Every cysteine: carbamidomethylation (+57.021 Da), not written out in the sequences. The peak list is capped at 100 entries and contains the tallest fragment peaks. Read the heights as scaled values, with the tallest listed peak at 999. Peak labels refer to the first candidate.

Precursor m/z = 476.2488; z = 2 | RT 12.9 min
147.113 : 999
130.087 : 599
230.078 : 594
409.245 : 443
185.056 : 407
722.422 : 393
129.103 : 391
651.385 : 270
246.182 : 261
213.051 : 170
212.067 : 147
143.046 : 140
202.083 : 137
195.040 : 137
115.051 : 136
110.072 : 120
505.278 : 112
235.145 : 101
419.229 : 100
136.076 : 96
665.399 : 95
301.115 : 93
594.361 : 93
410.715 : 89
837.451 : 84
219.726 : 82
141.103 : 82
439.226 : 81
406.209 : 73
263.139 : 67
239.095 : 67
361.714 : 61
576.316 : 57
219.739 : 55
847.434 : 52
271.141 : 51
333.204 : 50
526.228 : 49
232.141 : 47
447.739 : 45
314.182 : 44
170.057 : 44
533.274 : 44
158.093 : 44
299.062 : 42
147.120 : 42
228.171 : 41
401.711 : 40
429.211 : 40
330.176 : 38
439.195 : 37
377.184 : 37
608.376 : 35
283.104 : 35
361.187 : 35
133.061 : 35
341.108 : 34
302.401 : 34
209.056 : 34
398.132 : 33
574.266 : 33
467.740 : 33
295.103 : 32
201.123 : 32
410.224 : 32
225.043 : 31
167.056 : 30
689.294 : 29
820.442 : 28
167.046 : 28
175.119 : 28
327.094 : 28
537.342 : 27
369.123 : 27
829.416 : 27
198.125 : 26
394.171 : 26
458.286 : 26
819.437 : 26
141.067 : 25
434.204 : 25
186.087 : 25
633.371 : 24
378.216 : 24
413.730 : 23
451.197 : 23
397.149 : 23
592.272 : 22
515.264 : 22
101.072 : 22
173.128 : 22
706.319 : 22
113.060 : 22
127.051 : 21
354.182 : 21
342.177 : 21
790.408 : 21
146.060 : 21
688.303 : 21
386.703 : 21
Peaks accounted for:
m/z 147.113: y1 +K
m/z 246.182: y2 +V
m/z 409.245: y3 +Y
m/z 651.385: y4 +K[+114.0429]
m/z 722.422: y5 +A
m/z 361.714: y5^2+
m/z 230.078: b2 +DN
m/z 301.115: b3 +A
m/z 706.319: b5 +K[+114.0429]Y
m/z 129.103: y1-H2O
m/z 130.087: y1-NH3
m/z 228.171: y2-H2O
m/z 633.371: y4-H2O
m/z 819.437: y6-NH3
m/z 410.224: y6-NH3^2+
m/z 212.067: b2-H2O
m/z 213.051: b2-NH3
m/z 283.104: b3-H2O
m/z 526.228: b4-NH3
m/z 688.303: b5-H2O
m/z 689.294: b5-NH3
m/z 202.083: a2
m/z 467.740: p-NH3^2+
m/z 158.093: int(NA-CO)
m/z 186.087: int(NA)
m/z 235.145: int(YV-CO)
m/z 263.139: int(YV)
m/z 314.182: int(AK[+114.0429])
m/z 378.216: int(K[+114.0429]Y-CO)
m/z 406.209: int(K[+114.0429]Y)
m/z 505.278: int(K[+114.0429]YV)
m/z 576.316: int(AK[+114.0429]YV)
m/z 136.076: Y immonium
Leading candidate: DNAK[+114.0429]YVK (prob. 0.98)
Modifications: a diglycine remnant of ubiquitin on K4
Formula: C41H66N12O14
Theoretical neutral mass: 950.4821 Da
Precursor mass error: +0.9 ppm
Explained intensity: 62%
Backbone bonds with an ion: 5 of 6
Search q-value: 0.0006
From protein: Protein transport protein Sec23A (SEC23A, Q15436)
Taxon: Homo sapiens
Order not shown by the fragments: D1-N2

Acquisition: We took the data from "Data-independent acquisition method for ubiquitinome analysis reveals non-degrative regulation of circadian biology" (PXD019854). Source organism: Homo sapiens. The sample: strain: U2OS; material: cells; treatment: MG132 (proteasome inhibitor); dose: 10 µM; time: 4 h; medium: DMEM with 10% fetal bovine serum; extract: diGly (K-ε-GG) antibody enrichment; fraction: pool P1. Digestion of the proteins employed trypsin. Note that the data were acquired on Q Exactive with HCD fragmentation.